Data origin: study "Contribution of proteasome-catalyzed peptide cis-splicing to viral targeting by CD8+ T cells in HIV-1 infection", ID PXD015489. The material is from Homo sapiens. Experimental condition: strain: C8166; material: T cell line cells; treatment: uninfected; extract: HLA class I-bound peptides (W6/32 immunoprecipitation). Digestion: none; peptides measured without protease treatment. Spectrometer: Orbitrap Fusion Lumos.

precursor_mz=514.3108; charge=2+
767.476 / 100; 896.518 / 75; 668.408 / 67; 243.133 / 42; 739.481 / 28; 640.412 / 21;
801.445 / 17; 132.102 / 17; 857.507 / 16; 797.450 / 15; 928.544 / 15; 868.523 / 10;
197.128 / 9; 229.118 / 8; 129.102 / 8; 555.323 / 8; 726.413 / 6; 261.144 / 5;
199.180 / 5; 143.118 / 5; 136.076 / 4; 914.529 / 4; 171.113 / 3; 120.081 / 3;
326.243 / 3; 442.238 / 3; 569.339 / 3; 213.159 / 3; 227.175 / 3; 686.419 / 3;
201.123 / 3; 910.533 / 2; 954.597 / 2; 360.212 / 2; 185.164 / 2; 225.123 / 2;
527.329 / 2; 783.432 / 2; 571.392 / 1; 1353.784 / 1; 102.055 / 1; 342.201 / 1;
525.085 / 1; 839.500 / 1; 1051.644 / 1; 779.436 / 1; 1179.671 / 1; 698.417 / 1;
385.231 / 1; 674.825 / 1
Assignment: VADRLLVEL
Confidence in the match: 0.99
Chemical formula: C46H82N12O14; Monoisotopic mass: 1026.6073 Da; Organism: Homo sapiens; Precursor neutral mass: 1026.607 Da
Peak labels:
102.055: imm E
132.102: y(1)
143.118: a(2)
171.113: b(2)
185.164: internal LV-28
199.180: internal LL-28
201.123: internal VE-28
213.159: internal LV
227.175: internal LL
229.118: internal VE
243.133: y(2)-18
261.144: y(2)
326.243: internal LLV
342.201: y(3)-18
360.212: y(3)
442.238: b(4)
527.329: a(5)
555.323: b(5)
640.412: a(6)
668.408: b(6)
739.481: a(7)
767.476: b(7)
839.500: y(7)-18
857.507: y(7)
868.523: a(8)
896.518: b(8)
910.533: y(8)-18
928.544: y(8)